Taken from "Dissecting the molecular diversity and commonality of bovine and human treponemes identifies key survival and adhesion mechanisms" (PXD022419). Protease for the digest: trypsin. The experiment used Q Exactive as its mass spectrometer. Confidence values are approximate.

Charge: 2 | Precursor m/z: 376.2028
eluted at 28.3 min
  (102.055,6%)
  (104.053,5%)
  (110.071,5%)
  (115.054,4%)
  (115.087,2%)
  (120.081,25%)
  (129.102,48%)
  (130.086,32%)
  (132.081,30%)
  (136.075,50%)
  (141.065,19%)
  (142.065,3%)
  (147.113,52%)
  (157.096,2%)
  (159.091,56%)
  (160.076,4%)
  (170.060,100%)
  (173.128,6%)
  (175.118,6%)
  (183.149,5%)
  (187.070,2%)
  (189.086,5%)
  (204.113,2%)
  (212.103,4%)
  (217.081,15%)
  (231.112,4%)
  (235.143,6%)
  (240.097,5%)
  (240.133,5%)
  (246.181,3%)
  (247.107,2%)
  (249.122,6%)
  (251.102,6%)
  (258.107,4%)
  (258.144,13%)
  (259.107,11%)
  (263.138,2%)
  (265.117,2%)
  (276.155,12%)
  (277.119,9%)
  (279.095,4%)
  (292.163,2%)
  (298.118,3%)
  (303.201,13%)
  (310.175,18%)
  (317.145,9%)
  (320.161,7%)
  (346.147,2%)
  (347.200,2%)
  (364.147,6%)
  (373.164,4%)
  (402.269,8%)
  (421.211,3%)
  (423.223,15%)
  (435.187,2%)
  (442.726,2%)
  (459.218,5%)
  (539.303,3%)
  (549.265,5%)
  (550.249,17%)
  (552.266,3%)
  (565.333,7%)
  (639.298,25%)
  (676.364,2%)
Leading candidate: ADYVGVK (0.98)
Elemental formula: C34H54N8O11; Mass error: -0.2 ppm; Explained intensity: 30%; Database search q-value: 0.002; Protein: Ion-translocating oxidoreductase complex subunit B (rnfB, A0AA87NND4); Observed mass: 750.391 Da
Fragment ions:
- y_1+, 147.113
- imm(Y), 136.075
- y_1-H2O+, 129.102
- y_1-NH3+, 130.086
- y_3+, 303.201
- y_4+, 402.269
- y_5+, 565.333
- int. YVG, 320.161
- y_2+, 246.181
- b_2+, 187.070
- int. DYVG, 435.187